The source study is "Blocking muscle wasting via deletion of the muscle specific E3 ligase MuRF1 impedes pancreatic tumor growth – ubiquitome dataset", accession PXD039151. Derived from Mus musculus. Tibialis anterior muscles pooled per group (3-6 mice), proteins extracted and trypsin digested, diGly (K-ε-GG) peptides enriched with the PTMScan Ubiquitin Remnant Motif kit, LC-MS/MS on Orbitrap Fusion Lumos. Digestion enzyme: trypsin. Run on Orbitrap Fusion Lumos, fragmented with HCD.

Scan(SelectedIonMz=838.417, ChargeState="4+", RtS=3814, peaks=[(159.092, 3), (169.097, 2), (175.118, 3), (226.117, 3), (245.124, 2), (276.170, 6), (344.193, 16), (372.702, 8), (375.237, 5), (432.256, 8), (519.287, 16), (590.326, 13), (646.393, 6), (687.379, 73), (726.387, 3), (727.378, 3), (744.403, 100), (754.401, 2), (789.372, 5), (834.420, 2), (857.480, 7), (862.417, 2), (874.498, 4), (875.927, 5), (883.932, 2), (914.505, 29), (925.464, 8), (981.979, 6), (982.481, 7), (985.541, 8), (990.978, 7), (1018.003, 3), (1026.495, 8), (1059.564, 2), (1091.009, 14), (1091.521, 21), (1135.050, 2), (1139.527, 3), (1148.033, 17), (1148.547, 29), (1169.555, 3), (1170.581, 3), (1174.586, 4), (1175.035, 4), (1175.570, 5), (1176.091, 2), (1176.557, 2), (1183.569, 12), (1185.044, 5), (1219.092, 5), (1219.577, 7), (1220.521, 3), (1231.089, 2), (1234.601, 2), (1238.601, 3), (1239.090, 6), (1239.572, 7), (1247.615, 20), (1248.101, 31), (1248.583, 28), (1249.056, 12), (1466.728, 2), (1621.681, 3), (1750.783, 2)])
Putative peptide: FKVTGLVEGNEYEFHVMAENAAGIGPASGISR - firm, 99%
PTMs: none | Formula: C148H228N40O47S | Theoretical neutral mass: 3349.6401 Da | Share of listed intensity explained: 67% | Cleavages seen: 20 of 31 | From protein: Titin (Ttn, A2ASS6) | Protein positions: 30001-30032 | Taxon: Mus musculus | Measured neutral mass: 3349.639 Da
Fragment assignments: 744.403 [y8] | 687.379 [y7] | 914.505 [y10] | 1148.033 [b20^2] | 519.287 [y5] | 344.193 [y7^2] | 1091.009 [b19^2] | 590.326 [y6] | 1183.569 [b21^2] | 1026.495 [b18^2] | 925.464 [b16^2] | 985.541 [y11] | 432.256 [y4] | 372.702 [y8^2] | 982.481 [b17-17^2] | 857.480 [y9] | 990.978 [b17^2] | 646.393 [b6] | 1239.090 [y24^2] | 981.979 [b17-18^2] | 276.170 [b2] | 375.237 [b3] | 789.372 [b21^3] | 875.927 [b15^2] | 1219.092 [b22^2] | 874.498 [b8] | 1175.035 [b21-17^2] | 1238.601 [b23-18^2] | 1139.527 [b20-17^2] | 727.378 [y8-17] | 175.118 [y1] | 1018.003 [b18-17^2] | 726.387 [y8-18] | 226.117 [int(GPA)] | 1466.728 [b13] | 245.124 [y2-17] | 169.097 [int(PA)]